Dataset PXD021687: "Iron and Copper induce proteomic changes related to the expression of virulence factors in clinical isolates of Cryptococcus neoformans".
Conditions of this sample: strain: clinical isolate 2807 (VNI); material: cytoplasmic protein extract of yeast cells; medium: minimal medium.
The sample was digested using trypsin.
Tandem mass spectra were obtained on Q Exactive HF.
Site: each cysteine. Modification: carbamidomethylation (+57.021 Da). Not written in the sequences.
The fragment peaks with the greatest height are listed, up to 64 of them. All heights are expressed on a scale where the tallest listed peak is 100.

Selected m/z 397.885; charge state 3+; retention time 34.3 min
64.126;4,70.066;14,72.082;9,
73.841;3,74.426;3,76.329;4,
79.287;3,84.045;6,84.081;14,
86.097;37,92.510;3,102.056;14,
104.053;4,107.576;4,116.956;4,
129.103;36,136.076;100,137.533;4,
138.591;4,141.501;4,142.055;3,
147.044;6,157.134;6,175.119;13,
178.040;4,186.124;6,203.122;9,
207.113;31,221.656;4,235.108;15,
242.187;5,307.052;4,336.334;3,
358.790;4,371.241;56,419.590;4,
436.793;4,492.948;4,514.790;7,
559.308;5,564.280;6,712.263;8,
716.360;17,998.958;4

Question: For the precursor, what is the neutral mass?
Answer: 1190.633 Da, found by subtracting 1.00728 from the m/z and multiplying the difference by 3.

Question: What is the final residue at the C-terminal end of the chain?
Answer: R (arginine).

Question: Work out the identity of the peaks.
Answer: 175.119 y1; 371.241 y3; 186.124 y3 2+; 716.360 y6; 514.790 y9 2+; 235.108 b2; 207.113 a2; 242.187 int. LK; 70.066 immonium P; 72.082 immonium V; 84.045 immonium E-H2O; 84.081 immonium K-NH3; 86.097 immonium L/I; 102.056 immonium E; 136.076 immonium Y

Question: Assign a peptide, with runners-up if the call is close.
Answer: YALKDTEPVR (95%)

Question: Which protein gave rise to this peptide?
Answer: Enhancer of mRNA-decapping protein 4 (CNAG_04954, J9VR72), residues 632 to 641.